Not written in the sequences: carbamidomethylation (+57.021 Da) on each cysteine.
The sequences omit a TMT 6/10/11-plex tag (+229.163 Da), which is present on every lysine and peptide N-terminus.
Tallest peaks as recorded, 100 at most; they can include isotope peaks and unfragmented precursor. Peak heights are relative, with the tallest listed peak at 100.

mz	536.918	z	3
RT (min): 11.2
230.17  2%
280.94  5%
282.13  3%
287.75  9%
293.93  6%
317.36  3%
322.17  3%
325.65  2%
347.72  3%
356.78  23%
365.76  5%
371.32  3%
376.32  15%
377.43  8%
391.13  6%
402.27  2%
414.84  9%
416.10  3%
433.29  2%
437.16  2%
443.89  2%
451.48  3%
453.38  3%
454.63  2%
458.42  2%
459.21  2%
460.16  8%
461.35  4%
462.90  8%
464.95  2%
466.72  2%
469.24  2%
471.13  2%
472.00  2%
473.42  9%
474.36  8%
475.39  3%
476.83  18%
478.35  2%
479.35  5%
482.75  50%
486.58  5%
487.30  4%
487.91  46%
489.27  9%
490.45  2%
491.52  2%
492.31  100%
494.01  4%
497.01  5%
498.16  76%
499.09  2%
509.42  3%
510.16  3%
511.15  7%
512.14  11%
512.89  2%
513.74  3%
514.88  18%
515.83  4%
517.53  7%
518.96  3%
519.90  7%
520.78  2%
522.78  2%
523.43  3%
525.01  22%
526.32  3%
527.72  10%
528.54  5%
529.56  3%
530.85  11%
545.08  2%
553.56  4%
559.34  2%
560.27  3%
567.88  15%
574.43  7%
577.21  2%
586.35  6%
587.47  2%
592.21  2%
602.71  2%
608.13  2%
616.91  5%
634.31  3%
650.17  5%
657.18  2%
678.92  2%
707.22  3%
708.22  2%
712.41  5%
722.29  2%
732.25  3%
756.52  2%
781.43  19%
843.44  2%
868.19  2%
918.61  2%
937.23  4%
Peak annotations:
y1	376.32
y3	574.43
y3^2	287.75
y5^2	414.84
b1	317.36
b5	781.43
Proposed sequence: SM(ox)DAMSS(ph)PTK
Certainty: 70%
Next best: SMDAM(ox)SS(ph)PTK - 20%
Positional isomers that this scan does not fully resolve.
From protein: Microtubule-actin cross-linking factor 1, isoforms 1/2/3/4/5 (MACF1, Q9UPN3); Position in protein: 4490-4499; Organism: Homo sapiens

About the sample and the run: Origin (species): Homo sapiens. The study examines how short (3 h) amino acid withdrawal remodels the phosphoproteome of cytosolic and nuclear fractions of HEK293T cells. Fractionated samples from fed and starved cells were combined by TMT labelling, enriched for phosphopeptides and split into high-pH fractions. Sample conditions: strain: HEK293T; material: cells; extract: phosphopeptide enrichment (Fe-NTA); fraction: 5. The proteins had been digested by trypsin. The spectra come from Orbitrap Fusion Lumos, and fragmentation was by CID. Low-resolution MS/MS; allow 0.5 m/z on fragment masses.